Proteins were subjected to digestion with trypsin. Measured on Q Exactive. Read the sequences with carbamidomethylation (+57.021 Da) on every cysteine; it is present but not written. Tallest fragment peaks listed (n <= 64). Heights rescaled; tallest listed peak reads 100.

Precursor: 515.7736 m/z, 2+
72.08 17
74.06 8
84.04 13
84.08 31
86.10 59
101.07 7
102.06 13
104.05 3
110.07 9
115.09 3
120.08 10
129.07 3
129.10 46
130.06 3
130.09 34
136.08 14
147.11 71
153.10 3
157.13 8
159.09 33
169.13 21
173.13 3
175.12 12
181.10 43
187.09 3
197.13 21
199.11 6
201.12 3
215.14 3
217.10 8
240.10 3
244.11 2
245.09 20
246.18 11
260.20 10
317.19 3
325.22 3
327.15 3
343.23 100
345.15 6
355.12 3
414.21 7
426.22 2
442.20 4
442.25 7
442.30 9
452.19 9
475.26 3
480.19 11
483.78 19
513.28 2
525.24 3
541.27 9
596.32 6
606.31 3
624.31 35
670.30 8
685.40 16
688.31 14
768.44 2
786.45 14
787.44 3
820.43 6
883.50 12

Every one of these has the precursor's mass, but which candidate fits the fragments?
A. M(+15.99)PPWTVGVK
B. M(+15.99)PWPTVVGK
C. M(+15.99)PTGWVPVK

The peptide is M(+15.99)PTGWVPVK (C).

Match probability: 99%
Peak identities: {"V immonium": 72.08, "T immonium": 74.06, "K-17 immonium": 84.08, "M immonium": 104.05, "y1-18": 129.10, "y1-17": 130.09, "y1": 147.11, "W immonium": 159.09, "VP-28 internal": 169.13, "b2-64": 181.10, "VP internal": 197.13, "PT internal": 199.11, "a2": 217.10, "GW internal": 244.11, "b2": 245.09, "y2": 246.18, "y3-18": 325.22, "TGW-18 internal": 327.15, "y3": 343.23, "TGW internal": 345.15, "y8^2+": 442.25, "y4": 442.30, "precursor-64^2+": 483.78, "b5-64": 525.24, "PTGWV internal": 541.27, "b6-64": 624.31, "b6-18": 670.30, "y6": 685.40, "b6": 688.31, "y7-18": 768.44, "y7": 786.45, "y8": 883.50}